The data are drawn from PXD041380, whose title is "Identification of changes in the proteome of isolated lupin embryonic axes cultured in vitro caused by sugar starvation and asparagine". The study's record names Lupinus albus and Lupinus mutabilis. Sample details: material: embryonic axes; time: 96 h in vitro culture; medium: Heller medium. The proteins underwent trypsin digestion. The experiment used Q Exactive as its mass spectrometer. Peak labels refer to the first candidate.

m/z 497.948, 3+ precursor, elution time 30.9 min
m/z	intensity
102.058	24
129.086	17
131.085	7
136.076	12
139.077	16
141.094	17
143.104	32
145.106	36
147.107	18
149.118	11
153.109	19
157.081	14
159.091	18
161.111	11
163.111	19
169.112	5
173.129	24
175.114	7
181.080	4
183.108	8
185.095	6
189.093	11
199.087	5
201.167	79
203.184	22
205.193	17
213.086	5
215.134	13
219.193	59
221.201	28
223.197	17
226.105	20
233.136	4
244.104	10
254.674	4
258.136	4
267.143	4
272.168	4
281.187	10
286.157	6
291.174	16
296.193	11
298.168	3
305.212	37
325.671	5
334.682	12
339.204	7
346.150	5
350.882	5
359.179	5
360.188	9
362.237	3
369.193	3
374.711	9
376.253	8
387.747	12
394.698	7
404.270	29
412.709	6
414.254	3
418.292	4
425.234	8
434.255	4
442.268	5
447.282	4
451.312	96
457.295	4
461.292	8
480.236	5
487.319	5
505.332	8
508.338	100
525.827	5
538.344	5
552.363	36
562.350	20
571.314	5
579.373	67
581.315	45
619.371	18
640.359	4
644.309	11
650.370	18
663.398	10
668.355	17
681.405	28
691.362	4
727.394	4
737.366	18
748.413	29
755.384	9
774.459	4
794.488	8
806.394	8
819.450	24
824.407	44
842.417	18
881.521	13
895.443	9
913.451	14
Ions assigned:
| m/z | ion |
|---|---|
| 451.312 | y1 +K(+304.21) |
| 508.338 | y2 +G |
| 254.674 | y2(2+) |
| 579.373 | y3 +A |
| 581.315 | b2 +(+304.21)-FE |
| 668.355 | b3 +S |
| 755.384 | b4 +S |
| 842.417 | b5 +S |
| 913.451 | b6 +A |
| 562.350 | y3-NH3 |
| 737.366 | b4-H2O |
| 824.407 | b5-H2O |
| 895.443 | b6-H2O |
| 640.359 | a3 |
| 727.394 | a4 |
| 305.212 | tag ion |
Candidates:
* (+304.21)-FESSSAAGK(+304.21) [confident, 99%]
Calculated mass: 1490.8190 Da
Share of listed intensity explained: 32%
Backbone bonds with an ion: 7 of 8
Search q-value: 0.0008
Measured neutral mass: 1490.822 Da